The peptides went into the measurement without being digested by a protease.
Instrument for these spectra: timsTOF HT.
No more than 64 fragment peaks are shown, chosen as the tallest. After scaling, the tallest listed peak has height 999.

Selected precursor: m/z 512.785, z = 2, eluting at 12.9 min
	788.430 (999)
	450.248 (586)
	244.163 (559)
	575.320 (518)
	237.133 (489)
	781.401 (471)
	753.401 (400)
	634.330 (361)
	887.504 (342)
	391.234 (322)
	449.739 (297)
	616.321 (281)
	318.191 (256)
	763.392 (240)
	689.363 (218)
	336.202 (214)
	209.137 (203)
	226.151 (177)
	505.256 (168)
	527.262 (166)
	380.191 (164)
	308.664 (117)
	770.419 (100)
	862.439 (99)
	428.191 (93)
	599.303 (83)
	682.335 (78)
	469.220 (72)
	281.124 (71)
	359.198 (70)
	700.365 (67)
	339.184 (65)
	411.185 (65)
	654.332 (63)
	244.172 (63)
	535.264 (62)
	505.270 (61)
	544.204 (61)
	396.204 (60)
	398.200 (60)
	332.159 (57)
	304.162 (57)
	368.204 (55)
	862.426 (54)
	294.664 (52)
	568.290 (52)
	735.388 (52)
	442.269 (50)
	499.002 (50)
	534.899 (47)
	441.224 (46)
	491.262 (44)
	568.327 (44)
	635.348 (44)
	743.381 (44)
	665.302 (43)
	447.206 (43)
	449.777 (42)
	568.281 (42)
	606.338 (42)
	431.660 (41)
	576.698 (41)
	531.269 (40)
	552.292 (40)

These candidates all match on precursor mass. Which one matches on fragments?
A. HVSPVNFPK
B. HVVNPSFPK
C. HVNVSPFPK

Option B, HVVNPSFPK. Matched b and y ions: 8 for A, 11 for B and 9 for C.

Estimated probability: 99%
Labelled peaks: y_2 244.16; y_3 391.23; y_5 575.32; y_6 689.36; y_7 788.43; y_8 887.50; b_2 237.13; b_3 336.20; b_4 450.25; b_6 634.33; b_7 781.40; y_7-H2O 770.42; b_3-H2O 318.19; b_6-H2O 616.32; b_6-H2O^2+ 308.66; b_7-H2O 763.39; a_2 209.14; a_6 606.34; a_7 753.40; internal-PSF 332.16; internal-VNPS 398.20